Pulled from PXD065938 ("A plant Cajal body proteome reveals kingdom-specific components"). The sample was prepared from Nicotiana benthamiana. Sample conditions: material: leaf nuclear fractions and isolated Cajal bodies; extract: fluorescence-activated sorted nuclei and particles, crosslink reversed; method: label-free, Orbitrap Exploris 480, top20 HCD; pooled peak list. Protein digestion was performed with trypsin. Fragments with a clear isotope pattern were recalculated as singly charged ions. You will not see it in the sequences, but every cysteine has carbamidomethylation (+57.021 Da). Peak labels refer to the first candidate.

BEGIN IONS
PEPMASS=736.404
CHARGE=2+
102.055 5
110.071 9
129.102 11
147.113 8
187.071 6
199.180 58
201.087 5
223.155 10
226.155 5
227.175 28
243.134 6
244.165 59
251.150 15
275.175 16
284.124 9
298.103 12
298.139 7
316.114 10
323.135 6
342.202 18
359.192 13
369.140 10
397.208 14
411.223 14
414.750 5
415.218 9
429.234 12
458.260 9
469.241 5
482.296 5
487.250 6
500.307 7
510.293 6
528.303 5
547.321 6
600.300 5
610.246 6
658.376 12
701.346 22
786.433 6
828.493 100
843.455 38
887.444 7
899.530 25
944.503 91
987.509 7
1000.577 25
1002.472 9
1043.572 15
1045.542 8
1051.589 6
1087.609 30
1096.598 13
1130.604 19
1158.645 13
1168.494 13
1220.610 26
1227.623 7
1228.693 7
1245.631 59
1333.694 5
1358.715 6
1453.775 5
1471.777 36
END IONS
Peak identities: 147.113 is y1 +K; 244.165 is y2 +P; 359.192 is y3 +D; 458.260 is y4 +V; 658.376 is y6 +TV; 786.433 is y7 +Q; 843.455 is y8 +G; 944.503 is y9 +T; 1043.572 is y10 +V; 1130.604 is y11 +S; 1245.631 is y12 +D; 1358.715 is y13 +L; 227.175 is b2 +IL; 342.202 is b3 +D; 429.234 is b4 +S; 528.303 is b5 +V; 129.102 is y1-H2O; 226.155 is y2-H2O; 1227.623 is y12-H2O; 411.223 is b4-H2O; 510.293 is b5-H2O; 199.180 is a2; 500.307 is a5; 415.218 is int. LDSV
Proposed sequence: ILDSVTGQTVVDPK (confidence 99%)
Modified residues: none
Theoretical neutral mass: 1470.7930 Da
Explained intensity: 49%
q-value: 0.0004
Neutral mass: 1470.793 Da
Residues whose order the peaks leave open: T9-V10